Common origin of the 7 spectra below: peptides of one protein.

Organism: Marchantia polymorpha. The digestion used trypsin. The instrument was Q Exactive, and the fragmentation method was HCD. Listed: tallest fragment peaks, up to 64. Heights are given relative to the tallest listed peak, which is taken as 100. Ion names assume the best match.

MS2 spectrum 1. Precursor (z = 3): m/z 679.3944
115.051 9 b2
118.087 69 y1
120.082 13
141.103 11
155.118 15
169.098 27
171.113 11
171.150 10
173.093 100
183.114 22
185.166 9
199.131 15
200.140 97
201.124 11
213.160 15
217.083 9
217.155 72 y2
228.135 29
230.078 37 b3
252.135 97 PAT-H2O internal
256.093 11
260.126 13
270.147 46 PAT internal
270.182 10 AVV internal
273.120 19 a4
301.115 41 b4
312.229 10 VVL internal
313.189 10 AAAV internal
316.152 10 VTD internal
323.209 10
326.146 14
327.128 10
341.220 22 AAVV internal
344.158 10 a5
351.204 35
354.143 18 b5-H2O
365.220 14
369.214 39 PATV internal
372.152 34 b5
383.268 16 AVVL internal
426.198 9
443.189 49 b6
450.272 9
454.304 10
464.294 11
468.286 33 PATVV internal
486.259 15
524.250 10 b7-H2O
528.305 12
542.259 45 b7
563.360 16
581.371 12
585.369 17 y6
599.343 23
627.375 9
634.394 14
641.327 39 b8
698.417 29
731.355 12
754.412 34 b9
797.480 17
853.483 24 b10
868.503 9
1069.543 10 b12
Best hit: GGDAAAVVLVTDVAVLPATVVV (confidence 0.99)

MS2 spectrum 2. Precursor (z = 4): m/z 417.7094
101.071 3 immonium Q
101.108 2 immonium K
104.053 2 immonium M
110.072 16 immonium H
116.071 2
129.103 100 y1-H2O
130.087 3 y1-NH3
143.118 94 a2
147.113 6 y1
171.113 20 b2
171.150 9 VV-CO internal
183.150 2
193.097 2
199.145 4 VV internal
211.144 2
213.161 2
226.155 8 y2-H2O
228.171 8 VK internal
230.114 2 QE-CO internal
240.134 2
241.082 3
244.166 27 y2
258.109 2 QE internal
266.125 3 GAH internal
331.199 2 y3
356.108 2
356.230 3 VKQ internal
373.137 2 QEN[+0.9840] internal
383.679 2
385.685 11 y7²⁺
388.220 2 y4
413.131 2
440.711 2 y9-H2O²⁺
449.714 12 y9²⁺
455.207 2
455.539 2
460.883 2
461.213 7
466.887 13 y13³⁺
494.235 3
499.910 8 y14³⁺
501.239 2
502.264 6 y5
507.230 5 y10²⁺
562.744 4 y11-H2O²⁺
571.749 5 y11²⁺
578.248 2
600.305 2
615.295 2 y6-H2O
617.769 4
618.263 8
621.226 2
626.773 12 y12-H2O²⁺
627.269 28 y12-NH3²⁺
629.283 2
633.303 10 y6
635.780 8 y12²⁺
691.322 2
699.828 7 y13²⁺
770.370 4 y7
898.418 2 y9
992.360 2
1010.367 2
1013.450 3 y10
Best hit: AVVKQEN[+0.9840]GAHMNGSPK (confidence 0.99)

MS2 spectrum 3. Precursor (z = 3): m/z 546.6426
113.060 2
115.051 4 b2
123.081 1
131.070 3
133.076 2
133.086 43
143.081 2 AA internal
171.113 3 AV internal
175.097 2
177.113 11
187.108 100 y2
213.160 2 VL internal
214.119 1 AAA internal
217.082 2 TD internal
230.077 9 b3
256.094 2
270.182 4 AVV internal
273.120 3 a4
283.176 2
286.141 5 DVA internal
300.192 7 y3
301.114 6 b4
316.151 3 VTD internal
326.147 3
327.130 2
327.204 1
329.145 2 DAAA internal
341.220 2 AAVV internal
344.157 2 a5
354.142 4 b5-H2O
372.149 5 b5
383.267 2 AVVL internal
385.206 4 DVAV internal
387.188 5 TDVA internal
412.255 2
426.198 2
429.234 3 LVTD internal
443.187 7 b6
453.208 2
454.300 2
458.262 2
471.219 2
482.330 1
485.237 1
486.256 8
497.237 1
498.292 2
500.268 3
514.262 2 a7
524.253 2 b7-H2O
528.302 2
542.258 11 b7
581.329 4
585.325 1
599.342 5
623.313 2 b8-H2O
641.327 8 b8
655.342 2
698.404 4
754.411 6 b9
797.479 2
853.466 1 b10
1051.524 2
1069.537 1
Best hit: GGDAAAVVLVTDVAVLPA (confidence 0.99)

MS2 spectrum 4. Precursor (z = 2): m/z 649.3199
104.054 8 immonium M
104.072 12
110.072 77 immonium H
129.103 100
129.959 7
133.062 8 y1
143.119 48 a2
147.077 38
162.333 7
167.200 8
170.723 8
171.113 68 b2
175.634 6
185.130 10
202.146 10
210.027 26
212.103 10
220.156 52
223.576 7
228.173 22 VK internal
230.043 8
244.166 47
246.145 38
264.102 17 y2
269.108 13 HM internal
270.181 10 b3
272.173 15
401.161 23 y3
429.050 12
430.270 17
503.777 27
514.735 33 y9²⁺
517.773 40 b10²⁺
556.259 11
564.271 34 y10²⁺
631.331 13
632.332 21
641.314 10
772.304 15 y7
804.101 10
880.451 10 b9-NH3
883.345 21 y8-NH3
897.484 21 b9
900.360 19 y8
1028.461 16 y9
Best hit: AVVKQENGAHMN (confidence 0.99)

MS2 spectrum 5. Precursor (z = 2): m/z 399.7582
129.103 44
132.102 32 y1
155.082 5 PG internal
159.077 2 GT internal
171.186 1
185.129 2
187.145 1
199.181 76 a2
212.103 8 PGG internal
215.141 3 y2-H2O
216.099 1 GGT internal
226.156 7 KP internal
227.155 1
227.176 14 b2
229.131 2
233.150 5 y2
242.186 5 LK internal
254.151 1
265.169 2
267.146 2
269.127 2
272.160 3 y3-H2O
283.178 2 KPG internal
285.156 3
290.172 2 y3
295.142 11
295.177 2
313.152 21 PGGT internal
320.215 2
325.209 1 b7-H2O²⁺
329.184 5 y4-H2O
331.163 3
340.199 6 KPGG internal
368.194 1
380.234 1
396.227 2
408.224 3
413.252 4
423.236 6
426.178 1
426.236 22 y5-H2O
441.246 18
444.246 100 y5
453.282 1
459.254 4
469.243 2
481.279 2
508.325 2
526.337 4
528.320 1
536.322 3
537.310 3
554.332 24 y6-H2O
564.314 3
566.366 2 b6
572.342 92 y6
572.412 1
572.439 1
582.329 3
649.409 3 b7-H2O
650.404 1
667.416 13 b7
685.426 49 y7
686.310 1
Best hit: ILKPGGTL (confidence 0.99)

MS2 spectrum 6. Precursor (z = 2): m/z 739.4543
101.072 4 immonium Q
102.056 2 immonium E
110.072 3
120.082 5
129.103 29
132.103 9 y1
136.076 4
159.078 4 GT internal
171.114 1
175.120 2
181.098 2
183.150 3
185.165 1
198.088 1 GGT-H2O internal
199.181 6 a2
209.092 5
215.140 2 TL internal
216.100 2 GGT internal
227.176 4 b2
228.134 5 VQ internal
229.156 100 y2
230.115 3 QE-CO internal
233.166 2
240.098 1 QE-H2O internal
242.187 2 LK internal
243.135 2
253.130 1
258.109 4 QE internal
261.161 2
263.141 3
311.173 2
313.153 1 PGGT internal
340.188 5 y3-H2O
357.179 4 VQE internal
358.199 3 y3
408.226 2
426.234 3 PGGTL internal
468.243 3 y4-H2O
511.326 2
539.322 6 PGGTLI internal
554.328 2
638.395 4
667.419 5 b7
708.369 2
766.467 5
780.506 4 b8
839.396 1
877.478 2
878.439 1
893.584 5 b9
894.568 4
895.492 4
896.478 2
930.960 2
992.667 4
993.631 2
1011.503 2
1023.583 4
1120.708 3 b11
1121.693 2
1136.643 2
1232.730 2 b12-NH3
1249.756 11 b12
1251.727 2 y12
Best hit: ILKPGGTLIVQEPL (confidence 0.99)

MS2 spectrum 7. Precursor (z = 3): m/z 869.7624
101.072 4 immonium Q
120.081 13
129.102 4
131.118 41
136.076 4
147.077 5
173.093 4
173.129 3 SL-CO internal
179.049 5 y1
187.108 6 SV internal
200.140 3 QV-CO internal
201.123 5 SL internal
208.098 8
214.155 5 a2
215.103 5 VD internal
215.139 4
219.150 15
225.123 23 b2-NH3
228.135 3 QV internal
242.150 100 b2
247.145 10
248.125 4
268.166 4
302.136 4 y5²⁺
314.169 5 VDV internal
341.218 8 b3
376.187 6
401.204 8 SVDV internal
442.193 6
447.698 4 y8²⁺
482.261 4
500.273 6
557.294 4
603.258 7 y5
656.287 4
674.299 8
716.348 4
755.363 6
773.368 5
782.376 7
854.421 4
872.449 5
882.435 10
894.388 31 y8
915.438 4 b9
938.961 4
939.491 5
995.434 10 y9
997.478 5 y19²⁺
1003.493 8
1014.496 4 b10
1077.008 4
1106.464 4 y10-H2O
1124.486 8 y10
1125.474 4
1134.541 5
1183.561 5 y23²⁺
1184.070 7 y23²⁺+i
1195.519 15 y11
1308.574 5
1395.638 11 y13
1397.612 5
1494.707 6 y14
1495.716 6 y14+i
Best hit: LQVDSASVDVVVSLAETPGHHSSLC[+57.0215] (confidence 0.99)

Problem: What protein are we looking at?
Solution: Anamorsin homolog (Mp_5g14280, A0AAF6BI97).

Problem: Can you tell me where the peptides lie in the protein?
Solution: GGDAAAVVLVTDVAVLPA (2-19), GGDAAAVVLVTDVAVLPATVVV (2-23), LQVDSASVDVVVSLAETPGHHSSLC (52-76), ILKPGGTL (83-90), ILKPGGTLIVQEPL (83-96), AVVKQENGAHMN (180-191), AVVKQENGAHMNGSPK (180-195).

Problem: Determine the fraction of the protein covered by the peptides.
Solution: 23% of the sequence (77 out of 336 residues).